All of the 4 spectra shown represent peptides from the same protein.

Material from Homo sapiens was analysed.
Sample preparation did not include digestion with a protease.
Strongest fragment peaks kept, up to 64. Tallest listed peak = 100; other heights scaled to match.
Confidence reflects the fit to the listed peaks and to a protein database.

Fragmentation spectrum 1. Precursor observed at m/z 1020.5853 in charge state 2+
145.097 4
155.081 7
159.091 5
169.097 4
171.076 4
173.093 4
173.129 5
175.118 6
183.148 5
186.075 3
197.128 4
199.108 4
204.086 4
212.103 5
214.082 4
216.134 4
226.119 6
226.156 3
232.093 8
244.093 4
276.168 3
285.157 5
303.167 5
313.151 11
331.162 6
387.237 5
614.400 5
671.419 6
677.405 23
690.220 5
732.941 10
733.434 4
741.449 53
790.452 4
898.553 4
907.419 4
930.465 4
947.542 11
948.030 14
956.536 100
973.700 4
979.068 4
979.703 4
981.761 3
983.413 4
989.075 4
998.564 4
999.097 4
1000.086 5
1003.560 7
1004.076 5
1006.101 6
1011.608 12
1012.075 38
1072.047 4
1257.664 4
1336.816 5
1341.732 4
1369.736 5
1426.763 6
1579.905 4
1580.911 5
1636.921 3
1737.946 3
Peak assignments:
614.400,y5+
671.419,y6+
898.553,y8+
741.449,y13++
232.093,b3+
331.162,b4+
930.465,b9+
1369.736,b13+
1426.763,b14+
1636.921,b16+
1737.946,b17+
947.542,b18++
387.237,y3-NH3+
1336.816,y12-NH3+
732.941,y13-NH3++
1579.905,y14-NH3+
790.452,y14-NH3++
214.082,b3-H2O+
313.151,b4-H2O+
303.167,a4+
1012.075,precursor-NH3++
285.157,NLG internal
1580.911,y14-NH3+ 13C
Best match: SGSVIDQSRVLNLGPITRK
Match confidence: confident, 99%

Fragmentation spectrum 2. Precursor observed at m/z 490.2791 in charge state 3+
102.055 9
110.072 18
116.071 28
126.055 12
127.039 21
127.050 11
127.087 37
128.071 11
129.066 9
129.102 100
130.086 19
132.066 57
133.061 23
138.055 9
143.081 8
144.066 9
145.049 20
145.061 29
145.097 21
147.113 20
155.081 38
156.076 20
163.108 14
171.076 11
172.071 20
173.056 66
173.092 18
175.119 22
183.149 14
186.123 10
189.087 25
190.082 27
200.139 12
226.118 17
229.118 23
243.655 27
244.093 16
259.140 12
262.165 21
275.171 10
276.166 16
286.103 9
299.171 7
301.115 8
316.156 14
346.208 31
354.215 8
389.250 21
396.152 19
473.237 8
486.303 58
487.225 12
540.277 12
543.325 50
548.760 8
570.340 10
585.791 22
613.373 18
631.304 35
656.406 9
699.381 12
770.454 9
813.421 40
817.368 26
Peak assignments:
175.119,y1+
276.166,y2+
389.250,y3+
486.303,y4+
243.655,y4++
543.325,y5+
656.406,y6+
770.454,y7+
613.373,y11++
244.093,b2+
487.225,b4+
699.381,b6+
813.421,b7+
259.140,y2-NH3+
186.123,y3-H2O++
Best match: DQSRVLNLGPITR
Match confidence: confident, 99%

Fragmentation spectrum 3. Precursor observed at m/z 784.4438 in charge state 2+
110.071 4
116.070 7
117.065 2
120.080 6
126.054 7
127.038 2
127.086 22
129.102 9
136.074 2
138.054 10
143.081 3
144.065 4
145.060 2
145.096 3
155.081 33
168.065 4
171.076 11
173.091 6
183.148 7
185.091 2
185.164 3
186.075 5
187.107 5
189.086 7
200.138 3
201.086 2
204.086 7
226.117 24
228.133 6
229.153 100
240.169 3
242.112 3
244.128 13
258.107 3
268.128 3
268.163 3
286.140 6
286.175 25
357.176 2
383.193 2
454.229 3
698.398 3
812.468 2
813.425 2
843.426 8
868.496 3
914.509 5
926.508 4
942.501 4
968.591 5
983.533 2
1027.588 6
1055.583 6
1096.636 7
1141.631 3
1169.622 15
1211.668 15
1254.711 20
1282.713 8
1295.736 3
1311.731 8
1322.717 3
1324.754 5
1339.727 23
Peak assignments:
229.153,y2+
286.175,y3+
968.591,y9+
1096.636,y10+
1211.668,y11+
1324.754,y12+
145.060,b2+
244.128,b3+
843.426,b8+
942.501,b9+
1055.583,b10+
1169.622,b11+
1282.713,b12+
1339.727,b13+
268.163,y3-H2O+
226.117,b3-H2O+
454.229,b5-H2O+
117.065,a2+
1027.588,a10+
1141.631,a11+
1254.711,a12+
1311.731,a13+
127.086,GP-CO internal
155.081,GP internal
187.107,SV internal
200.138,LN-CO internal
228.133,LN internal
357.176,IDQ internal
Best match: GSVIDQSRVLNLGPI
Match confidence: confident, 99%

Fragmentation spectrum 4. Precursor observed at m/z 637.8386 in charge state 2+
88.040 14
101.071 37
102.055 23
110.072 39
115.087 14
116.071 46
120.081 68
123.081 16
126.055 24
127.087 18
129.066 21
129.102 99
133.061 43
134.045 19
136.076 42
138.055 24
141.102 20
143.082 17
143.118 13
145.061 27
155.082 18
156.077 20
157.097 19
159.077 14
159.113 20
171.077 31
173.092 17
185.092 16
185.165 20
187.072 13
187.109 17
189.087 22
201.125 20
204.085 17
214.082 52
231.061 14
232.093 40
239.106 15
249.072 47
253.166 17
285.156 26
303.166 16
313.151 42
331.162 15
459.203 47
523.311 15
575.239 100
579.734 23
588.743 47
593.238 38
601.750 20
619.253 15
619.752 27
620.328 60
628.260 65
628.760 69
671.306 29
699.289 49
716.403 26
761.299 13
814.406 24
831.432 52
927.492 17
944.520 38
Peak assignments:
133.061,y1+
716.403,y6+
831.432,y7+
944.520,y8+
145.061,b2+
232.093,b3+
331.162,b4+
814.406,y7-NH3+
927.492,y8-NH3+
214.082,b3-H2O+
313.151,b4-H2O+
303.166,a4+
88.040,Imm-D
101.071,Imm-Q
Best match: SGSVIDQSRVLN
Match confidence: confident, 99%

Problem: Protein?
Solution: Uromodulin (UMOD, P07911).

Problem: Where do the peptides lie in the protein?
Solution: SGSVIDQSRVLN (589-600), SGSVIDQSRVLNLGPITRK (589-607), GSVIDQSRVLNLGPI (590-604), DQSRVLNLGPITR (594-606).

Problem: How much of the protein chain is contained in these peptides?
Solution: That is 19 of 640 residues, so 3%.